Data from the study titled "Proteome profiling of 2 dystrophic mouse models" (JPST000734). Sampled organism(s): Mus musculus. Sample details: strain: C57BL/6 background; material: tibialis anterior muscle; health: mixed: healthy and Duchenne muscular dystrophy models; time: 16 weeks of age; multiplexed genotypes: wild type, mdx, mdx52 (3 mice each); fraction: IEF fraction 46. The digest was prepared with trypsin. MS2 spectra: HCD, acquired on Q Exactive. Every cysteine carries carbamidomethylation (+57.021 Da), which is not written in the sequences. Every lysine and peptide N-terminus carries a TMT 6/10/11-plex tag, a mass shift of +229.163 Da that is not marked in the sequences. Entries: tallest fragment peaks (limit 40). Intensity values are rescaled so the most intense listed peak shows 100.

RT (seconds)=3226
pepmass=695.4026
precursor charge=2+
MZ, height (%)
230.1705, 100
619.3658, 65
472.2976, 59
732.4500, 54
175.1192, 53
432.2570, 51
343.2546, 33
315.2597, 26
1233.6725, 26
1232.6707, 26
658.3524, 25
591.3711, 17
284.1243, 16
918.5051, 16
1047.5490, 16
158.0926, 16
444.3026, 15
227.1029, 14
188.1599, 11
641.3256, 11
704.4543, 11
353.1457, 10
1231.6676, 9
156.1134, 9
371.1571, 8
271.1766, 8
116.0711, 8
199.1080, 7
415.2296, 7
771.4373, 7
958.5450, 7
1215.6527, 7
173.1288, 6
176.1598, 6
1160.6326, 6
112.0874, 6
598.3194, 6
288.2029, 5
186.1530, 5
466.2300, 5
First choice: LEFLPEGSLR (99%)
Mods: only the fixed ones | Mass error: +2.9 ppm | Intensity explained: 82% | Bonds covered: 7 of 9 | Protein: Hemicentin-2 (Hmcn2, A2AJ76) | Protein positions: 3754-3763 | Taxon: Mus musculus | Observed mass: 1388.791 Da | Residues whose order the peaks leave open: P5-E6, G7-S8
Peak labels: 112.0874 -> imm. R-NH3; 158.0926 -> y1-NH3; 175.1192 -> y1; 199.1080 -> int(PE-CO); 227.1029 -> int(PE); 230.1705 -> cleaved tag; 271.1766 -> y2-NH3; 284.1243 -> int(PEG); 288.2029 -> y2; 315.2597 -> a1; 343.2546 -> b1; 371.1571 -> int(PEGS); 415.2296 -> y4-NH3; 432.2570 -> y4; 444.3026 -> a2; 472.2976 -> b2; 591.3711 -> a3; 619.3658 -> b3; 641.3256 -> y6-NH3; 658.3524 -> y6; 704.4543 -> a4; 732.4500 -> b4; 771.4373 -> y7; 918.5051 -> y8; 958.5450 -> b6; 1047.5490 -> y9